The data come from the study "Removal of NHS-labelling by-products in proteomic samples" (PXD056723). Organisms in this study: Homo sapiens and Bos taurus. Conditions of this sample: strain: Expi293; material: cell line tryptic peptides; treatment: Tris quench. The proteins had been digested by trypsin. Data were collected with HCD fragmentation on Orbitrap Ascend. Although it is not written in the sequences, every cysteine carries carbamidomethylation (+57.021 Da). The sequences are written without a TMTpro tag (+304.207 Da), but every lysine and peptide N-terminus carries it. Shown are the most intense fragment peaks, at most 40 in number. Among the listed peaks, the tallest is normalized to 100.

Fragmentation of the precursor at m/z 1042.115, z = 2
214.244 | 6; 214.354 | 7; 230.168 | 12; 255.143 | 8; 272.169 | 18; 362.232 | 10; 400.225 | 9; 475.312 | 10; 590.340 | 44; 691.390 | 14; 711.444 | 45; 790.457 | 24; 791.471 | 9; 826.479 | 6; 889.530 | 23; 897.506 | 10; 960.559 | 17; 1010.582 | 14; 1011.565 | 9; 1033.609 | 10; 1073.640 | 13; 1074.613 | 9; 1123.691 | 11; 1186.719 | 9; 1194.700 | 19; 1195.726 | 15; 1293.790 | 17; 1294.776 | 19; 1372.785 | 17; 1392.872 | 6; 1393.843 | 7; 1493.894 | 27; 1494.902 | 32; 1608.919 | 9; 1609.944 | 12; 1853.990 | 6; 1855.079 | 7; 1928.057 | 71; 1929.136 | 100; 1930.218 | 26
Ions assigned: 255.14 is y2-NH3, 272.17 is y2, 362.23 is b1, 400.23 is y3, 475.31 is b2, 590.34 is b3, 691.39 is b4, 711.44 is y6, 790.46 is b5, 826.48 is y7, 889.53 is b6, 897.51 is y8, 960.56 is b7, 1010.58 is y9, 1033.61 is precursor-NH3 2+, 1073.64 is b8, 1123.69 is y10, 1186.72 is b9, 1194.70 is y11, 1293.79 is y12, 1372.79 is b11, 1493.89 is y14, 1494.90 is y14 iso1, 1608.92 is y15
Best hit: GLDTVVALLADVVLQPR
Match probability: 99%
Mods: only the fixed ones
Molecular formula: C88[13C]7H164N22[15N]2O27
Intensity explained: 56%
Bond coverage: 13 of 16
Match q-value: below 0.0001
From protein: Mitochondrial-processing peptidase subunit alpha (PMPCA, Q10713)
Measured neutral mass: 2082.215 Da
Stretches of unproven order: V12-L14, P16-R17